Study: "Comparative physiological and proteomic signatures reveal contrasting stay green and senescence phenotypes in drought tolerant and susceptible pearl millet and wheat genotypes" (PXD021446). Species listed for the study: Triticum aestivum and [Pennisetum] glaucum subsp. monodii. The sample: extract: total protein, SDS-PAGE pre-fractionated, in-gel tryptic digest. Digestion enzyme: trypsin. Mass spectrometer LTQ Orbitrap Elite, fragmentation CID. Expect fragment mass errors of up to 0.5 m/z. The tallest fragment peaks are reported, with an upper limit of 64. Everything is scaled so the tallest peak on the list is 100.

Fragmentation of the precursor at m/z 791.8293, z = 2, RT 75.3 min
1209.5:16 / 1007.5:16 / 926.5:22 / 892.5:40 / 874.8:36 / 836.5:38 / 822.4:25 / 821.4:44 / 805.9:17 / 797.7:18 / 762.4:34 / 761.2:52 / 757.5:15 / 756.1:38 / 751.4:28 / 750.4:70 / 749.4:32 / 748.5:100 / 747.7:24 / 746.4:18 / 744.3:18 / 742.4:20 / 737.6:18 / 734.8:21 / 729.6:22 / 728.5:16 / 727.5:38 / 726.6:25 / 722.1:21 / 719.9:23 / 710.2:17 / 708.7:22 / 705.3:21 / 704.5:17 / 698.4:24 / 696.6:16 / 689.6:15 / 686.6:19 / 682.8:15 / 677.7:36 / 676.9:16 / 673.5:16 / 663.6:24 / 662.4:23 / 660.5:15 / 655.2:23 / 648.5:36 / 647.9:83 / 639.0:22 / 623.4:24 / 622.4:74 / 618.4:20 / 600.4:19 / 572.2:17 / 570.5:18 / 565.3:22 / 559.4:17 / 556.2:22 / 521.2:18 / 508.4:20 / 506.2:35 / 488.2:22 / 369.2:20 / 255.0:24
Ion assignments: 622.4 (y5) | 750.4 (y6) | 821.4 (y7) | 892.5 (y8) | 751.4 (y6 isotope) | 822.4 (y7 isotope) | 623.4 (y5 isotope) | 719.9 (y14^2+) | 662.4 (y13^2+) | 565.3 (y4) | 508.4 (y3) | 744.3 (b9-H2O) | 1209.5 (y11) | 1007.5 (y9)
Possible peptides:
1. GSDGGSDDAAQGGWFR - confident
Mods: none; Elemental formula: C65H91N21O26; Calculated mass: 1581.6444 Da; Residues the ladder does not order: G1-S2, S6-D7, W14-R16